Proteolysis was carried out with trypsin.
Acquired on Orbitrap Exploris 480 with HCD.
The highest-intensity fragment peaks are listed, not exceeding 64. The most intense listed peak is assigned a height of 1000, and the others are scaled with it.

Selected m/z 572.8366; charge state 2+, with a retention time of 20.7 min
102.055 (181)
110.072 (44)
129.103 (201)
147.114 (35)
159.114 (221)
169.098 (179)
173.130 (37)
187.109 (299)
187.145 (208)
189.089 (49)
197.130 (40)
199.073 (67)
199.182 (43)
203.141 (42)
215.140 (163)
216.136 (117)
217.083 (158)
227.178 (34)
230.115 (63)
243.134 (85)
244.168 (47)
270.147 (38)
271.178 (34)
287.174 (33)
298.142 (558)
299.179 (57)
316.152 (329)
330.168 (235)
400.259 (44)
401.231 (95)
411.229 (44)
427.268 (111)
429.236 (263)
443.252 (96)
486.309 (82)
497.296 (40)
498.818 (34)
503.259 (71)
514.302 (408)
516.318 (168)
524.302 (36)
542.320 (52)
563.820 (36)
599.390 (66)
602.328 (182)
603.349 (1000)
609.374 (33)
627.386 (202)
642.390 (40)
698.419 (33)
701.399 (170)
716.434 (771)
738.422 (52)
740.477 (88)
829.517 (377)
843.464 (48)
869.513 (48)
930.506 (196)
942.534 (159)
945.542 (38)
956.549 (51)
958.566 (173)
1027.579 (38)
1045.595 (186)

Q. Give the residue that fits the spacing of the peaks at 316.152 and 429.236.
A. They sit 113.084 apart, and that matches leucine or isoleucine (L/I) (residue mass 113.084).

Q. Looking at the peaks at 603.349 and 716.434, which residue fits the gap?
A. The spacing of 113.085 matches leucine or isoleucine (L/I), whose residue mass is 113.084.

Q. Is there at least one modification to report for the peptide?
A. No, there is none to report.

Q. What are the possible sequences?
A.
  VSELISKAGGIA (0.99)

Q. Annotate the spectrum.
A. 603.349: y_7+, 716.434: y_8+, 298.142: b_3-H2O+, 514.302: y_11-H2O++, 829.517: y_9+, 316.152: b_3+, 187.109: b_2+, 429.236: b_4+, 330.168: SEL internal, 159.114: a_2+, 1045.595: y_11+, 102.055: Imm-E, 169.098: b_2-H2O+, 958.566: y_10+, 516.318: y_6+, 942.534: b_10+, 217.083: SE internal, 216.136: SK internal, 443.252: b_9++, 243.134: EL internal, 199.073: SE-H2O internal, 542.320: b_5+, 189.089: SE-CO internal, 400.259: ISKA internal, 411.229: b_4-H2O+, 199.182: LI-CO internal, 203.141: y_2+, 1027.579: y_11-H2O+, 227.178: LI internal, 698.419: y_8-H2O+, 287.174: SKA internal
Likely also present: TITQVVEAAGR (2+), giving 215.140: b_2+, 503.259: y_5+, 602.328: y_6+, 642.390: b_6+, 701.399: y_7+, 930.506: y_9+